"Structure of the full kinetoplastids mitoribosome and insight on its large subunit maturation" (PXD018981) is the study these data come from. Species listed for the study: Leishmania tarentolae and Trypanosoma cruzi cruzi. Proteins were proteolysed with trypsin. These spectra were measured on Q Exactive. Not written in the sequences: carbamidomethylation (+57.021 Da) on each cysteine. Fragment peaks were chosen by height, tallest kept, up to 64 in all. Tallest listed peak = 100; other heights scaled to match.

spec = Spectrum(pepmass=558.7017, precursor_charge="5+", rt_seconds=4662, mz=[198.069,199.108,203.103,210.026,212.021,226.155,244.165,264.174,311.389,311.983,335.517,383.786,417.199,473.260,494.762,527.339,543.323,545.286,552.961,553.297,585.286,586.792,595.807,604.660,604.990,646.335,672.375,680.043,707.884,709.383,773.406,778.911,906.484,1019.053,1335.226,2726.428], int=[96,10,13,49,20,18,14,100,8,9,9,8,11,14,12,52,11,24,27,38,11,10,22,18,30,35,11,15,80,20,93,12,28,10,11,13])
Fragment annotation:
m/z 527.339: y4
m/z 264.174: y4++
m/z 494.762: y9++
m/z 545.286: y10++
m/z 595.807: y11++
m/z 646.335: y12++
m/z 906.484: y17++
m/z 604.660: y17+++
m/z 1019.053: y19++
m/z 417.199: b4
m/z 585.286: b6
m/z 604.990: y17+++ isotope
Possible identities:
  SVETPAPAPKPPQVVTTTTTGSDPRVR	90%
Modifications: none
Elemental formula: C120H201N35O41
Monoisotopic mass: 2788.4719 Da
Explained intensity: 37%
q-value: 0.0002
Precursor neutral mass: 2788.472 Da